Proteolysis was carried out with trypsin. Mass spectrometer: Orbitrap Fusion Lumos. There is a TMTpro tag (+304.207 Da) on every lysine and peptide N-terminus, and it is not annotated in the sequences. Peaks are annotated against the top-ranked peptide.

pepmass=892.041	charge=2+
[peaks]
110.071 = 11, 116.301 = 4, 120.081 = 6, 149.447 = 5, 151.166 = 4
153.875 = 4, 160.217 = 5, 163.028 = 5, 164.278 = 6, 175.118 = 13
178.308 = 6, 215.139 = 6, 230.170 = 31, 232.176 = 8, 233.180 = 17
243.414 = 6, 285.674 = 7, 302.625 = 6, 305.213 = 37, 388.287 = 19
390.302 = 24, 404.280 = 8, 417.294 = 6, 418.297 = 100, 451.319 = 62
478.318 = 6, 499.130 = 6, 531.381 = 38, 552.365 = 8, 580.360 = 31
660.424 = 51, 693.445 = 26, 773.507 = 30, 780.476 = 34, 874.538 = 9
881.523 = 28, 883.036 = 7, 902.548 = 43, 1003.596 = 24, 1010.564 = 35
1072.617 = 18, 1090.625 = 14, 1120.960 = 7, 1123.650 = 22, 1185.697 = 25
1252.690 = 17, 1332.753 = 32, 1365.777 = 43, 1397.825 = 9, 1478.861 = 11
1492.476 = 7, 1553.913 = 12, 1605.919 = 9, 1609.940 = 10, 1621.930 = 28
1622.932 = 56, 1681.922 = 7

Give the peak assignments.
[(305.213, "tag ion"), (390.302, "a1"), (418.297, "b1"), (451.319, "y1"), (531.381, "b2"), (580.360, "y2"), (660.424, "b3"), (693.445, "y3"), (773.507, "b4"), (780.476, "y4"), (881.523, "y5"), (883.036, "precursor-H2O^2+"), (902.548, "b5"), (1003.596, "b6"), (1010.564, "y6"), (1072.617, "b7-H2O"), (1090.625, "b7"), (1123.650, "y7"), (1185.697, "b8-H2O"), (1252.690, "y8"), (1332.753, "b9"), (1365.777, "y9")]

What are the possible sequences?
ILELETSLEK (near certain, 99%)

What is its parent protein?
Golgin subfamily A member 4 (Golga4, Q91VW5), residues 589 to 598.

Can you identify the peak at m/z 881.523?
The peak at m/z 881.523 is the ion y5, which here means the last 5 residues (TSLEK), charge 1+.

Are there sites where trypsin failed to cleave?
No missed sites.

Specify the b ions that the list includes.
b1, b2, b3, b4, b5, b6, b7 and b9.